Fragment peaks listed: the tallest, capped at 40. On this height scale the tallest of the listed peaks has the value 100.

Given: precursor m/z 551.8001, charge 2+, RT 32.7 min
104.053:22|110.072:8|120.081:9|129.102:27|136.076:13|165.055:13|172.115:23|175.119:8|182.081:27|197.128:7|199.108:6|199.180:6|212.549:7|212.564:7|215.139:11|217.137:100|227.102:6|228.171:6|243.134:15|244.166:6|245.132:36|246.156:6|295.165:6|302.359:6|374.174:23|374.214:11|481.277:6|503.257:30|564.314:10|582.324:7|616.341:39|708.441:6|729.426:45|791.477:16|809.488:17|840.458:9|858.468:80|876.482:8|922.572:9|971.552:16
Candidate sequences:
#1 MLQ(deam)LLEQAR | high, 99%
Modified residues: deamidation on Q3
Molecular formula: C47H83N13O15S
Theoretical neutral mass: 1101.5852 Da
Mass error: +0.4 ppm
Explained intensity: 63%
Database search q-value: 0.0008
Observed mass: 1101.586 Da
Fragment ions: 217.137 -> a2, 858.468 -> y7, 729.426 -> y6, 616.341 -> y5, 245.132 -> b2, 503.257 -> y4, 374.174 -> b3, 104.053 -> immonium M, 971.552 -> y8, 243.134 -> internal LQ(deam), 374.214 -> y3, 215.139 -> internal LQ(deam)-CO, 840.458 -> y7-H2O, 175.119 -> y1, 246.156 -> y2

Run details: The sample comes from Legionella pneumophila. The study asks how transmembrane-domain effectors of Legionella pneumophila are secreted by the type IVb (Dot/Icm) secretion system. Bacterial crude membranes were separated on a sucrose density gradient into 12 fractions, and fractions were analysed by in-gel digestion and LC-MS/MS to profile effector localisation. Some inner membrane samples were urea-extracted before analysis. Proteolysis: trypsin. Data were collected with HCD fragmentation on Q Exactive.